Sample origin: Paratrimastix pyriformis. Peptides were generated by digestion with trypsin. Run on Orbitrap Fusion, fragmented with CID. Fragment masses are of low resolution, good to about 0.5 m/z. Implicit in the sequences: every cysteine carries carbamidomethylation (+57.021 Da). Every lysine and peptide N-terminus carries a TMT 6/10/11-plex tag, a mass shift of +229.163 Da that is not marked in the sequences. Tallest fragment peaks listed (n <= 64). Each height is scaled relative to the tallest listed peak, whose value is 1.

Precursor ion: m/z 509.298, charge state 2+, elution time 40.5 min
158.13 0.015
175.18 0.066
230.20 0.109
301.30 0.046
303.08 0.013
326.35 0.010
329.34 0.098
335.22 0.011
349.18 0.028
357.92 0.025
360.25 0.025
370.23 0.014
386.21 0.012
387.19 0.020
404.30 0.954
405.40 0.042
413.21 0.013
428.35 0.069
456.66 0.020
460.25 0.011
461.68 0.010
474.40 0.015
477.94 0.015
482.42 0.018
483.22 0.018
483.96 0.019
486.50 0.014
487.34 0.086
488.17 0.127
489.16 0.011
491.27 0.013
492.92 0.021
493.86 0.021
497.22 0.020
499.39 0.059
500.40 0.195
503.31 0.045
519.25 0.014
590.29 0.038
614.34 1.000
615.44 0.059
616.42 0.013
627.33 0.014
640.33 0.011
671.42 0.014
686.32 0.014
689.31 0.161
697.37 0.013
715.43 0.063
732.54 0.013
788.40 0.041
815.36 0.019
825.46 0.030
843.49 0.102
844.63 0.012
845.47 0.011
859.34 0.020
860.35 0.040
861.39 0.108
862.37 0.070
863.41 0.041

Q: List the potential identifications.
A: VVADTQR
Probability: 0.99

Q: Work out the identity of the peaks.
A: 175.18 [y1], 301.30 [a1], 329.34 [b1], 404.30 [y3], 405.40 [y3 M+1], 428.35 [b2], 499.39 [b3], 500.40 [parent-H2O 2+], 590.29 [y5], 614.34 [b4], 615.44 [b4 M+1], 689.31 [y6], 715.43 [b5], 825.46 [b6-H2O], 843.49 [b6], 844.63 [b6 M+1]

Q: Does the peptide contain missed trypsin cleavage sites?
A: Zero.